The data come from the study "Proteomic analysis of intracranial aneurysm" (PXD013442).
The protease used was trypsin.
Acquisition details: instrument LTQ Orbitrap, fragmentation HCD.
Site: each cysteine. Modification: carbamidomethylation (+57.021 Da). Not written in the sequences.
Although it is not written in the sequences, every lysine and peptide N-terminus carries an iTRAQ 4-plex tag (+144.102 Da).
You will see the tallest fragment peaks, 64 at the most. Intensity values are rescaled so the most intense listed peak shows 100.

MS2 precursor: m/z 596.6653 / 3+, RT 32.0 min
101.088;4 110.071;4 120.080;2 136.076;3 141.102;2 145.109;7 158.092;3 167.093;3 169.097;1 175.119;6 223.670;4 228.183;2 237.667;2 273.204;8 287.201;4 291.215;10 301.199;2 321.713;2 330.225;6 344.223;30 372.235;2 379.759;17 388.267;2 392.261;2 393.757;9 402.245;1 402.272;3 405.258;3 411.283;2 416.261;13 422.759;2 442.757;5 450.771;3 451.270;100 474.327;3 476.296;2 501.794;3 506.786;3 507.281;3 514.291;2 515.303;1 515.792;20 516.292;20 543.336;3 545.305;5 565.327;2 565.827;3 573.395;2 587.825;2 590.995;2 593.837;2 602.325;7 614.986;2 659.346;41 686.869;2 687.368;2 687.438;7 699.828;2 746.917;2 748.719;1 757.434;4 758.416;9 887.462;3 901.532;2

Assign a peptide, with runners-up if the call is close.
GKVNVDEVGGEALGR
Match probability: 99%
Other candidates: none

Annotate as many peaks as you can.
145.109 tag ion | 158.092 y1-NH3 | 175.119 y1 | 237.667 b2++ | 287.201 b3++ | 344.223 b4++ | 393.757 b5++ | 416.261 y4 | 442.757 b6-NH3++ | 451.270 b6++ | 474.327 b2 | 506.786 b7-H2O++ | 507.281 b7-NH3++ | 515.792 b7++ | 516.292 b7++ iso1 | 545.305 y5 | 565.327 b8++ | 565.827 b8++ iso1 | 573.395 b3 | 590.995 precursor-NH3+++ | 593.837 b9++ | 602.325 y6 | 659.346 y7 | 686.869 b11++ | 687.368 b11++ iso1 | 687.438 b4 | 758.416 y8 | 887.462 y9 | 901.532 b6

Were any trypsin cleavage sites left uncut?
Missed sites: 1, after K2.

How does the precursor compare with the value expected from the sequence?
The m/z should be 596.6666 in theory, so the error is -2.2 ppm.

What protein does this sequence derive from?
Hemoglobin subunit beta (HBB, P68871), residues 17 to 31.